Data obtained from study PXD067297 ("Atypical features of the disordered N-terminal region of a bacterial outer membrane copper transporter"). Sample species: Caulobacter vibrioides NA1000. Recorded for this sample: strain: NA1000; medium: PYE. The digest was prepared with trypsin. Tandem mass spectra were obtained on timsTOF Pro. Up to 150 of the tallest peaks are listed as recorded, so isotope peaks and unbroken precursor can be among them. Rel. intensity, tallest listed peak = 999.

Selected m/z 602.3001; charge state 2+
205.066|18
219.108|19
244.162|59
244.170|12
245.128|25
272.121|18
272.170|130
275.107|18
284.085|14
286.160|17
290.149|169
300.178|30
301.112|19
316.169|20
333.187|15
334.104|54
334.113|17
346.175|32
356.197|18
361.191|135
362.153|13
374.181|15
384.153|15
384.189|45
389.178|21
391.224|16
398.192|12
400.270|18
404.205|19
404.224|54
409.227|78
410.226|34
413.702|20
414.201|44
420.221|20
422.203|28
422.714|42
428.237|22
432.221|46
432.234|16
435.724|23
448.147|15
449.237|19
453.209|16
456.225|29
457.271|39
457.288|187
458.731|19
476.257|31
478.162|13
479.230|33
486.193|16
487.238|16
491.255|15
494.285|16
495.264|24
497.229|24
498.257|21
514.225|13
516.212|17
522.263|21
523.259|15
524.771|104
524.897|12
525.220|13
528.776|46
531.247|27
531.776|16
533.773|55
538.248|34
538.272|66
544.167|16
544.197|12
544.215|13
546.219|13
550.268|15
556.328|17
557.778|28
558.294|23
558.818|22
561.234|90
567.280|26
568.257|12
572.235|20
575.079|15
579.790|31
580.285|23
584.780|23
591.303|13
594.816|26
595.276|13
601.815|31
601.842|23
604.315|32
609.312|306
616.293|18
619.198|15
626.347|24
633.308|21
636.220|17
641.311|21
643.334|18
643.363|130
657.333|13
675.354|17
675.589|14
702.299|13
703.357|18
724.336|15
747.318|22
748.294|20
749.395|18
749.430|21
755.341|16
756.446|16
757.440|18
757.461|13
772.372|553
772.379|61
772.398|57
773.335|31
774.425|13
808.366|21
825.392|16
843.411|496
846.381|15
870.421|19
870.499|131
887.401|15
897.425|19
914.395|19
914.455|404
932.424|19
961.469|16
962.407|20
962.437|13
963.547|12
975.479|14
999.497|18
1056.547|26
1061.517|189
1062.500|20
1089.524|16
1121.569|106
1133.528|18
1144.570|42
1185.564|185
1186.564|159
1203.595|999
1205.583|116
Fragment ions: 272.170 (y2 +PR), 409.227 (y3 +H), 538.272 (y4 +E), 609.312 (y5 +A), 772.372 (y6 +Y), 843.411 (y7 +A), 422.203 (y7++), 914.455 (y8 +A), 1061.517 (y9 +F), 290.149 (b3 +AAF), 361.191 (b4 +A), 432.221 (b5 +A), 595.276 (b6 +Y), 932.424 (b9 +AEH), 591.303 (y5-H2O), 755.341 (y6-NH3), 825.392 (y7-H2O), 413.702 (y7-NH3++), 897.425 (y8-NH3), 522.263 (y9-H2O++), 557.778 (y10-H2O++), 1203.595 (prec), 453.209 (internal FAAY), 410.226 (y3 isotope)
Peptide call: AAFAAYAEHPR [99%]
Mods: none
Chemical formula: C55H78N16O15
Theoretical neutral mass: 1202.5833 Da
Share of listed intensity explained: 50%
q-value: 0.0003
Protein: Glycerophosphotransferase-related protein (CCNA_01225, A0A0H3C7F6)
Location: 245-255
Neutral mass: 1202.586 Da